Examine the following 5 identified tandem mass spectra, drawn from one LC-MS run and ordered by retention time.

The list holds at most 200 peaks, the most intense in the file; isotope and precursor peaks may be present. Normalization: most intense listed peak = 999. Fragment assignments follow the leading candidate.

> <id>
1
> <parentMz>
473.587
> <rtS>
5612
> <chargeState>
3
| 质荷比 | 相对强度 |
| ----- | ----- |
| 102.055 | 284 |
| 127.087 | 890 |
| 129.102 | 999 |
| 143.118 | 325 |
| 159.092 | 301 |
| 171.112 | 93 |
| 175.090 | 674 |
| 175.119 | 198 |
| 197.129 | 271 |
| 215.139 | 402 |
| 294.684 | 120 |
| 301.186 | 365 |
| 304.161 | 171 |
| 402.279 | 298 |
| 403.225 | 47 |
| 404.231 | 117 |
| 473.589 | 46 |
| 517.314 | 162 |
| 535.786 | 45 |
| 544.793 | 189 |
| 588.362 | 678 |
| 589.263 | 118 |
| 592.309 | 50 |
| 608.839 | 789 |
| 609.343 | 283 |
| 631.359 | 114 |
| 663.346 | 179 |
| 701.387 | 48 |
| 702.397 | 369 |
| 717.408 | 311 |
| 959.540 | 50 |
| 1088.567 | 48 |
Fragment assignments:
| m/z | ion |
|---|---|
| 102.055 | imm(E) |
| 129.102 | y1-H2O |
| 159.092 | imm(W) |
| 175.090 | a2 |
| 294.684 | y4++ |
| 402.279 | y3 |
| 473.589 | parent+++ |
| 535.786 | y8-H2O++ |
| 544.793 | y8++ |
| 588.362 | y4 |
| 589.263 | b5 |
| 608.839 | y9++ |
| 609.343 | y9++ isotope |
| 717.408 | y5 |
| 959.540 | y7 |
| 1088.567 | y8 |
Call: AMKEELEWVRK (firm)
Mods: none
Chemical formula: C63H103N17O18S
Matched intensity: 58%
Cleavages seen: 7 of 10
Source protein: Energy-dependent translational throttle protein EttA (ettA, Q88Q24)
Protein's organism: Pseudomonas putida
Precursor neutral mass: 1417.739 Da

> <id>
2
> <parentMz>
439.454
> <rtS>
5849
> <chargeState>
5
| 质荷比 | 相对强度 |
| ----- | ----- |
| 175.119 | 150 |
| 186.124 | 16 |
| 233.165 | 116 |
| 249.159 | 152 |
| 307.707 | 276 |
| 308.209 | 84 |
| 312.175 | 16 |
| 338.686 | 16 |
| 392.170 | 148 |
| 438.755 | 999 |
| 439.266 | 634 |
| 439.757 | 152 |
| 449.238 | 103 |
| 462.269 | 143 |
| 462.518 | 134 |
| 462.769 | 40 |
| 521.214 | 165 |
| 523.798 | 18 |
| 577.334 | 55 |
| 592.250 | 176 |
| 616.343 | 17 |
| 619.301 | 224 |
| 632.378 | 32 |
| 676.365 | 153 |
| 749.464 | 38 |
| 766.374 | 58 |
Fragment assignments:
| m/z | ion |
|---|---|
| 175.119 | y1 |
| 249.159 | a2 |
| 312.175 | y2 |
| 338.686 | y6++ |
| 449.238 | y3 |
| 523.798 | y10++ |
| 676.365 | y6 |
Call: YIAPGKLPVHASLAVGAVHHR (good)
Mods: none
Chemical formula: C101H161N31O24
Matched intensity: 15%
Cleavages seen: 5 of 20
Source protein: Glutamate synthase [NADPH] large chain (gltB, Q88CV4)
Protein's organism: Pseudomonas putida
Precursor neutral mass: 2192.234 Da

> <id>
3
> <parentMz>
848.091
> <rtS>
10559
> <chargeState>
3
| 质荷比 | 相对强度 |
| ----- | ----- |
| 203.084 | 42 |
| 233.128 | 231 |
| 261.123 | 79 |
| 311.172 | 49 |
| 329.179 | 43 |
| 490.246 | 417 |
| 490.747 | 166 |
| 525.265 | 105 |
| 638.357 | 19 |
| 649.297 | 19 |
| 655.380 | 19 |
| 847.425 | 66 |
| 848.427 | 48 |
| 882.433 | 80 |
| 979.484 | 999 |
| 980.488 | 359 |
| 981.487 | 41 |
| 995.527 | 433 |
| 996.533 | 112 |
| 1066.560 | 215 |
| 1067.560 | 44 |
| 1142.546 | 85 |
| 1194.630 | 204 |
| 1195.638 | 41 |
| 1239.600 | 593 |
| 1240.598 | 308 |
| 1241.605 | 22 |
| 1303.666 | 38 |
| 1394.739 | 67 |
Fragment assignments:
| m/z | ion |
|---|---|
| 233.128 | int YP-CO |
| 261.123 | int YP |
| 311.172 | b4-H2O |
| 329.179 | b4 |
| 490.246 | y10++ |
| 490.747 | y10++ isotope |
| 525.265 | y5 |
| 638.357 | b7-NH3 |
| 655.380 | b7 |
| 882.433 | y9 |
| 979.484 | y10 |
| 980.488 | y10 isotope |
| 981.487 | y10 2nd isotope |
| 1142.546 | y11 |
| 1239.600 | y12 |
| 1240.598 | y12 isotope |
| 1241.605 | y12 2nd isotope |
| 1303.666 | b14 |
Call: GASILNVGSVAGNYPYPGSNVYGGTK (good)
Mods: none
Chemical formula: C113H172N30O37
Matched intensity: 74%
Cleavages seen: 7 of 25
Source protein: 3-hydroxy acid dehydrogenase, NADP-dependent / malonic semialdehyde reductase (ydfG, Q88DG3)
Protein's organism: Pseudomonas putida
Precursor neutral mass: 2541.251 Da

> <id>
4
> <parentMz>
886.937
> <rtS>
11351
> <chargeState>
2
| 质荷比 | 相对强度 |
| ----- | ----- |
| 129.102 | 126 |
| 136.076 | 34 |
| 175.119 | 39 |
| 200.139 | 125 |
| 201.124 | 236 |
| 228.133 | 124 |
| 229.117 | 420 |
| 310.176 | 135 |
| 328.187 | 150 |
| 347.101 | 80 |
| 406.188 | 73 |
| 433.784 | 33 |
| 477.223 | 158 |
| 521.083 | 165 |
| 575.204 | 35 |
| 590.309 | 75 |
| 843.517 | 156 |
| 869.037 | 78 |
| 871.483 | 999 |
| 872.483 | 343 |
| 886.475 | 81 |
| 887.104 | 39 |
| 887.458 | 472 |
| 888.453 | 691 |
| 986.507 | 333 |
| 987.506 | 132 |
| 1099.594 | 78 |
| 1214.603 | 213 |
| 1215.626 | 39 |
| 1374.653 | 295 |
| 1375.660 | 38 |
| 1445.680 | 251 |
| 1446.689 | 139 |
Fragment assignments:
| m/z | ion |
|---|---|
| 175.119 | y1 |
| 201.124 | a2 |
| 229.117 | b2 |
| 310.176 | b3-H2O |
| 328.187 | b3 |
| 347.101 | int AC(cam)D |
| 406.188 | y3 |
| 477.223 | y4 |
| 590.309 | y5 |
| 871.483 | y8 |
| 872.483 | y8 isotope |
| 986.507 | y9 |
| 987.506 | y9 isotope |
| 1099.594 | y10 |
| 1374.653 | y12 |
| 1375.660 | y12 isotope |
| 1445.680 | y13 |
| 1446.689 | y13 isotope |
Call: EVVAC(cam)DLDPLALAAC(cam)R (good); or EVVAC(cam)DLDPLAIAAC(cam)R (speculative)
These differ only by I and L, which have the same mass.
Mods: carbamidomethylation on C5 and carbamidomethylation on C15
Chemical formula: C74H125N21O25S2
Matched intensity: 62%
Cleavages seen: 10 of 15
Source protein: Methyltransferase (PP_0511, A0A140FVZ2)
Protein's organism: Pseudomonas putida
Precursor neutral mass: 1771.859 Da

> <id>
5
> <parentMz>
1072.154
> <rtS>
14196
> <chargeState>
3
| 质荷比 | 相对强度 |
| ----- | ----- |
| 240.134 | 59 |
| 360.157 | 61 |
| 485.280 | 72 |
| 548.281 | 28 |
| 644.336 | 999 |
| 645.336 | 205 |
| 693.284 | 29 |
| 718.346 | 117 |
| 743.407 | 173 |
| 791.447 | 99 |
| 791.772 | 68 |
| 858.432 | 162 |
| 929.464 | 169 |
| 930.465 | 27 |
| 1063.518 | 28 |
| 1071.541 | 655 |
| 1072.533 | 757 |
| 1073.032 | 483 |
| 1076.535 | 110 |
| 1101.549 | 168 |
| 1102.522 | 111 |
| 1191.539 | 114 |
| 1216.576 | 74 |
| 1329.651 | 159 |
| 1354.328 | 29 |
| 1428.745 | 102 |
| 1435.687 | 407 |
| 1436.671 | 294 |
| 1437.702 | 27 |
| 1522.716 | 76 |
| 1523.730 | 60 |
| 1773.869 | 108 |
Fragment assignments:
| m/z | ion |
|---|---|
| 360.157 | int PFD |
| 644.336 | y6 |
| 645.336 | y6 isotope |
| 693.284 | int PFDFAD |
| 718.346 | y13++ |
| 743.407 | y7 |
| 858.432 | y8 |
| 929.464 | y9 |
| 930.465 | y9 isotope |
| 1076.535 | y10 |
| 1102.522 | b11 |
| 1435.687 | y13 |
| 1522.716 | y14 |
| 1523.730 | y14 isotope |
Call: SAPDQYGVNVAC(cam)IEGMSPFDFADVPVSEGR (good)
Mods: carbamidomethylation on C12
Chemical formula: C139H208N36O48S2
Matched intensity: 45%
Cleavages seen: 8 of 29
Source protein: CENP-V/GFA domain-containing protein (PP_0648, Q88Q50)
Protein's organism: Pseudomonas putida
Precursor neutral mass: 3213.440 Da

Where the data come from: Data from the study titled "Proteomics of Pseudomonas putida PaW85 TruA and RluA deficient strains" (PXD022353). The sample was obtained from Pseudomonas putida KT2440. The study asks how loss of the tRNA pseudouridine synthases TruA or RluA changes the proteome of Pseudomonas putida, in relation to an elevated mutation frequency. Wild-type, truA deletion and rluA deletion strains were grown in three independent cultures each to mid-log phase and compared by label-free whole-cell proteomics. The sample: strain: PaW85 (KT2440 isogenic); material: whole cells; genotype: wild type; medium: M9 glucose + casamino acids; time: mid-log phase. enzyme=trypsin. Analysis was carried out on LTQ Orbitrap XL.